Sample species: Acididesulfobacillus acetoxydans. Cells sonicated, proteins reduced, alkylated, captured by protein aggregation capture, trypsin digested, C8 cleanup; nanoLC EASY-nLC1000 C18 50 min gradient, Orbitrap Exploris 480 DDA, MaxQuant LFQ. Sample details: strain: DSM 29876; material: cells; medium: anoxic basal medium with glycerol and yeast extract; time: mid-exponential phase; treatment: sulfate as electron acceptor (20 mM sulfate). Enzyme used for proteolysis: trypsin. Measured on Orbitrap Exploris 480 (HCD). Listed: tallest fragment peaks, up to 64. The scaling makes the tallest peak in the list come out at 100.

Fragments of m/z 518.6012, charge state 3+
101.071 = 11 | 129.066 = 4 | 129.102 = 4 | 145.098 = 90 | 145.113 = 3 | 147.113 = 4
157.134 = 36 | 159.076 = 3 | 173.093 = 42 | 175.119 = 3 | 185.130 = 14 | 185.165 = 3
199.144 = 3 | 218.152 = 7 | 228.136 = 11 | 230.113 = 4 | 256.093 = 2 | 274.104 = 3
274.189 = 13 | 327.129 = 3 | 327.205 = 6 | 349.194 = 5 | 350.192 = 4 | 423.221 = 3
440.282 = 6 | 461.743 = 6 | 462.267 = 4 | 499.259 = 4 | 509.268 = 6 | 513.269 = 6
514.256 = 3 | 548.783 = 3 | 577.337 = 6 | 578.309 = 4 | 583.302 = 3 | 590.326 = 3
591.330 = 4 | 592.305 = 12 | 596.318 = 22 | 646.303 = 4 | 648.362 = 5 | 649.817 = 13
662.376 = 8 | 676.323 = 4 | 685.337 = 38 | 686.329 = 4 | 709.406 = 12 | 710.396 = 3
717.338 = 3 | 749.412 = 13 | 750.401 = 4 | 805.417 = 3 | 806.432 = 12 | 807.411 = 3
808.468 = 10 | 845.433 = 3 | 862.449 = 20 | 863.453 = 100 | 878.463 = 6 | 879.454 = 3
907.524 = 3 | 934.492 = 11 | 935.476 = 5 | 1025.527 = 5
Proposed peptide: ALADSAFETAHHRK
Assignment confidence: 99%
PTMs: none
Formula: C67H104N22O21
Calculated monoisotopic mass: 1552.7746 Da
Precursor error: +4.6 ppm
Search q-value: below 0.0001
From protein: Selenate reductase, YgfK subunit (DEACI_0297, A0A8S0Y4I8)
Protein positions: 414-427
Taxon: Acididesulfobacillus acetoxydans
Order taken from the database: A1-L2, H11-R13
Explained peaks: 129.10 y1-H2O, 147.11 y1, 157.13 a2, 185.13 b2, 256.09 int. ADS-H2O, 274.10 int. ADS, 513.27 y8 2+, 548.78 y9 2+, 577.34 y4, 583.30 y10-H2O 2+, 592.31 y10 2+, 648.36 y5, 649.82 y11 2+, 676.32 b7, 685.34 y12 2+, 749.41 y6, 878.46 y7, 1025.53 y8
Probable second peptide in the scan: GAVVLPHGTGK, charge 2, m/z 518.30; its peaks: 129.07 b2, 228.14 b3, 327.21 b4, 596.32 y6, 709.41 y7, 808.47 y8